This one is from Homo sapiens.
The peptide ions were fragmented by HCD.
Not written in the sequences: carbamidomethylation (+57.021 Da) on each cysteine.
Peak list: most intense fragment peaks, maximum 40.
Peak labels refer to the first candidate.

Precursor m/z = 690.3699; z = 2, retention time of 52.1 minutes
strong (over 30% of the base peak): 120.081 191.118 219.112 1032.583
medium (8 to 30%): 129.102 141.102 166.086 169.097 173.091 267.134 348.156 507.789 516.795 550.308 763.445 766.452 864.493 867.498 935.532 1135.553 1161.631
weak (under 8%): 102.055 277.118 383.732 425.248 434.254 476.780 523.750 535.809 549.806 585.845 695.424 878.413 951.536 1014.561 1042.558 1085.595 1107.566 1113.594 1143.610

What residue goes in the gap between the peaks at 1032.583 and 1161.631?
The gap comes to 129.048. The residue that fits is glutamate (E), residue mass 129.043.

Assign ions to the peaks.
{"166.086": "y1 +F", "267.134": "y2 +T", "763.445": "y7", "864.493": "y8 +T", "935.532": "y9 +A", "1032.583": "y10 +P", "516.795": "y10^2+", "1161.631": "y11 +E", "219.112": "b2 +AF", "348.156": "b3 +E", "1042.558": "b10", "1113.594": "b11 +A", "1014.561": "y10-18", "507.789": "y10-18^2+", "1143.610": "y11-18", "191.118": "a2", "141.102": "PA-28 internal", "169.097": "PA internal", "173.091": "AT internal", "277.118": "FE internal", "102.055": "imm E", "120.081": "imm F"}

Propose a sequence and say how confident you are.
1) AFEPATGRVIATF, near certain, 99%

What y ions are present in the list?
y1, y2, y7, y8, y9, y10 and y11.

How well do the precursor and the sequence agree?
Expected m/z 690.3695; deviation +0.5 ppm.

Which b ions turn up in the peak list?
b2, b3, b10 and b11.